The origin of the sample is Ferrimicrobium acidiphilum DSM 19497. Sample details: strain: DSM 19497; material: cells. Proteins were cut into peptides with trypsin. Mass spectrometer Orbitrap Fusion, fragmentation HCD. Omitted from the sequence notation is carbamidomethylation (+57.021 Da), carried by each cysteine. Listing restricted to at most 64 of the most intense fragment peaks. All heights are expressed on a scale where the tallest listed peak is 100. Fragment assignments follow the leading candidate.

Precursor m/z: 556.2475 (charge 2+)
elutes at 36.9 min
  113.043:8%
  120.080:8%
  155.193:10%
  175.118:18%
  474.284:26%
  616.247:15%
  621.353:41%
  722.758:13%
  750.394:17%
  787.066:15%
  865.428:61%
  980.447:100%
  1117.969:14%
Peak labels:
ion	m/z
y1	175.12
y3	474.28
y4	621.35
y5	750.39
y6	865.43
y7	980.45
imm. F	120.08
Best match: MDDEFWLR
Conf.: 99%
Alternative assignments: none in contention
Modified residues: none
Explained intensity: 79%
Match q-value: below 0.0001
Protein: DUF962 domain-containing protein (FEAC_11870, A0A0D8FVB2)
Residues: 1-8
Order taken from the database: W6-L7